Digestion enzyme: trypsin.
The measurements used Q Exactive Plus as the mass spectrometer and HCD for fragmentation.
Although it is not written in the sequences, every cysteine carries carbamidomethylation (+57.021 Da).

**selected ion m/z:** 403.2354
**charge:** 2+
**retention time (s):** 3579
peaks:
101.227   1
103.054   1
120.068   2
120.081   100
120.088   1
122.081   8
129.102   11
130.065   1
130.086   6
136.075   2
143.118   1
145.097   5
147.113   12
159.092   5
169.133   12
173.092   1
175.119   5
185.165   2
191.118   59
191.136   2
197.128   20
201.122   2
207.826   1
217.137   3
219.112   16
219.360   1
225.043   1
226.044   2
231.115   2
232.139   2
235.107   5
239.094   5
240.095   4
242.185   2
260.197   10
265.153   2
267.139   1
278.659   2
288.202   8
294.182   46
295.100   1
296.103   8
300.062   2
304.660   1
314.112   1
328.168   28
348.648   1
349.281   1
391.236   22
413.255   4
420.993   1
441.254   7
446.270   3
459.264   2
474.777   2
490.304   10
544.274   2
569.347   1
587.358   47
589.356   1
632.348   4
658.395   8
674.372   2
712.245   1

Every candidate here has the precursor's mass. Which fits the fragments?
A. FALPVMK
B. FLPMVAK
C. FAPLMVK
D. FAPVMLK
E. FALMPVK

Final answer: D, FAPVMLK.

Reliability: almost certain
Identified fragments:
mz,ion
147.113,y(1)
260.197,y(2)
391.236,y(3)
490.304,y(4)
587.358,y(5)
294.182,y(5)^2
658.395,y(6)
219.112,b(2)
129.102,y(1)-18
130.086,y(1)-17
242.185,y(2)-18
191.118,a(2)
169.133,PV-28 internal
197.128,PV internal
231.115,VM internal
328.168,PVM internal
441.254,PVML internal
120.081,Imm-F